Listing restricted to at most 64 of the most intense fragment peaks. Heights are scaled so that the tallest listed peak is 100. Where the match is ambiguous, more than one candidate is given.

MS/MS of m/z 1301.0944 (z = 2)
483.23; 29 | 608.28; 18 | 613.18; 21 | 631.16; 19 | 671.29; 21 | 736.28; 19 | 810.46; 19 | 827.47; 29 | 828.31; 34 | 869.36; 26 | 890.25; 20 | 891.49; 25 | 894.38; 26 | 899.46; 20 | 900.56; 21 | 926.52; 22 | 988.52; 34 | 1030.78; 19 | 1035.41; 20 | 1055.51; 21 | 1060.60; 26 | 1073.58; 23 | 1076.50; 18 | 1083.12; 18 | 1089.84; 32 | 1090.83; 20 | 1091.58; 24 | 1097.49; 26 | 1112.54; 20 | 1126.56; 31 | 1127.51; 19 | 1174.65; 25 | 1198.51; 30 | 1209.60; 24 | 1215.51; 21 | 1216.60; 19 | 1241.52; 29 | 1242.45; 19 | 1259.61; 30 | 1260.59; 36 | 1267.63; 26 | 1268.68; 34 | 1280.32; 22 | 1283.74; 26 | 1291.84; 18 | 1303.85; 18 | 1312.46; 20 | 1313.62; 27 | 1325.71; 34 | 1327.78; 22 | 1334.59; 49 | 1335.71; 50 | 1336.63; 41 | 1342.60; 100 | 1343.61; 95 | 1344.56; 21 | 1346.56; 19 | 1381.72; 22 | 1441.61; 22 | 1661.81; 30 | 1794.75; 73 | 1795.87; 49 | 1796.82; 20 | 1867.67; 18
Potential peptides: unassigned

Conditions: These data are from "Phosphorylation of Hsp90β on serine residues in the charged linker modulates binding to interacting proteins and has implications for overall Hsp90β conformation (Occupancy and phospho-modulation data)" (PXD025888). Source species: Homo sapiens. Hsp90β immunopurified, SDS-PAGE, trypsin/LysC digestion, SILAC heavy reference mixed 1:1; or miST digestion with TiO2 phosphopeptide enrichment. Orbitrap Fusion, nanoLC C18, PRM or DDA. These spectra were measured on Orbitrap Fusion. The fragment scans are low resolution (about ±0.5 m/z).